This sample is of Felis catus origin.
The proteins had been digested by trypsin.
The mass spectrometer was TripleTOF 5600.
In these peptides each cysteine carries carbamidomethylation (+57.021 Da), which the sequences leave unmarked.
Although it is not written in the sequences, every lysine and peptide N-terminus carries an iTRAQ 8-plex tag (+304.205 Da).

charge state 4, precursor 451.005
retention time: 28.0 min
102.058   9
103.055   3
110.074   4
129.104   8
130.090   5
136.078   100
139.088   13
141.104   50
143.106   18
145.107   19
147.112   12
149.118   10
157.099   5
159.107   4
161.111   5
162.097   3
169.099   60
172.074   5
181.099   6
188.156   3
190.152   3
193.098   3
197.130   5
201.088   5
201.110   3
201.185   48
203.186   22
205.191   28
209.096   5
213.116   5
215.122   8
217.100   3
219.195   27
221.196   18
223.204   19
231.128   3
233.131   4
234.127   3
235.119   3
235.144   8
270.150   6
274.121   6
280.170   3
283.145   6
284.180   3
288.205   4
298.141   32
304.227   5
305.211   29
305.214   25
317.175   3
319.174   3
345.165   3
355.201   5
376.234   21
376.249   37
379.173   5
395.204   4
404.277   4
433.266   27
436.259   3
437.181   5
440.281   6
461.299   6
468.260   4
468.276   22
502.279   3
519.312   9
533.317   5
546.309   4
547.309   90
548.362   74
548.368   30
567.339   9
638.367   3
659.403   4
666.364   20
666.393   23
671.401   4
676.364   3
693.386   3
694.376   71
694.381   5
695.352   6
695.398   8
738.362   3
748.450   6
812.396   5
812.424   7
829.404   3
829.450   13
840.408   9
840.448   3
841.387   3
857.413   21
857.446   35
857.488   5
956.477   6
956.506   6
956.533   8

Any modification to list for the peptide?
No reportable modification.

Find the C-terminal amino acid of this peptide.
K, that is, lysine.

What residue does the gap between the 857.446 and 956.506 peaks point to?
Gap 99.060: valine (V), residue mass 99.068.

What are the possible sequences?
AGNFYVPAEPK
Match probability: 0.99

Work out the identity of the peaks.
[(548.368, "y2"), (748.450, "y4"), (376.249, "b1"), (433.266, "b2"), (547.309, "b3"), (694.381, "b4"), (857.446, "b5"), (956.506, "b6"), (659.403, "y3-H2O"), (676.364, "b4-H2O"), (840.408, "b5-NH3"), (519.312, "a3"), (829.450, "a5"), (298.141, "internal-PAE"), (136.078, "Imm-Y"), (305.211, "intact tag")]

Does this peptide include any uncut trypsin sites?
None present.

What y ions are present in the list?
y2 and y4.

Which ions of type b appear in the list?
b1, b2, b3, b4, b5 and b6.